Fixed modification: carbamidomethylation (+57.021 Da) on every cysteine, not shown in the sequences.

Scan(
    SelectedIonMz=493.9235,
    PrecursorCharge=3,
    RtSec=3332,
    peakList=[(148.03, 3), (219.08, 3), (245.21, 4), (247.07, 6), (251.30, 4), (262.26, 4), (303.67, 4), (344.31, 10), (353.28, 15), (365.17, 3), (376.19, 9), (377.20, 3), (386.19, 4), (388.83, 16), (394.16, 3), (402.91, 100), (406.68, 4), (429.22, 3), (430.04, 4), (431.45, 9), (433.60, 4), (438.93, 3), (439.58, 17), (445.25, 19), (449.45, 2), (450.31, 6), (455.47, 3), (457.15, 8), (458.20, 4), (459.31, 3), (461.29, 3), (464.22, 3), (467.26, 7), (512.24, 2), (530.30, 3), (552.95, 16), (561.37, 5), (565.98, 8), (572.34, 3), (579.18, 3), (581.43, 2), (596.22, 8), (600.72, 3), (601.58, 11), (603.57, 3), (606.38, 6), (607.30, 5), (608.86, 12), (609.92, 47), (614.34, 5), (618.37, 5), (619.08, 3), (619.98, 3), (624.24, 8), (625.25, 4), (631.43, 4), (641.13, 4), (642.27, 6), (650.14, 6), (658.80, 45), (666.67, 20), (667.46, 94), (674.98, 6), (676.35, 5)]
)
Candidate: HINLKVVGQDNNE
Confidence in the match: 99%
Molecular formula: C62H102N20O22; Intensity explained: 41%; Bonds covered: 8 of 12; Species: Schizosaccharomyces pombe; Precursor neutral mass: 1478.749 Da; Stretches of unproven order: H1-N3, L4-K5, Q9-D10
Peak assignments:
y1: 148.03
y3: 376.19
y6: 676.35
b3: 365.17
b5: 606.38
b6(2+): 353.28
b7(2+): 402.91
b8(2+): 431.45
b10(2+): 552.95
b11(2+): 609.92
b12(2+): 666.67
b12(3+): 445.25
b6-H2O(2+): 344.31
y3 13C: 377.20

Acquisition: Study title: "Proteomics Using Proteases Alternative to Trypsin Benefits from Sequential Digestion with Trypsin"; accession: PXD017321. The sample comes from Schizosaccharomyces pombe OY26. Recorded with CID fragmentation (instrument: LTQ Orbitrap Elite). Fragments were measured at unit resolution, so match them within 0.5 m/z.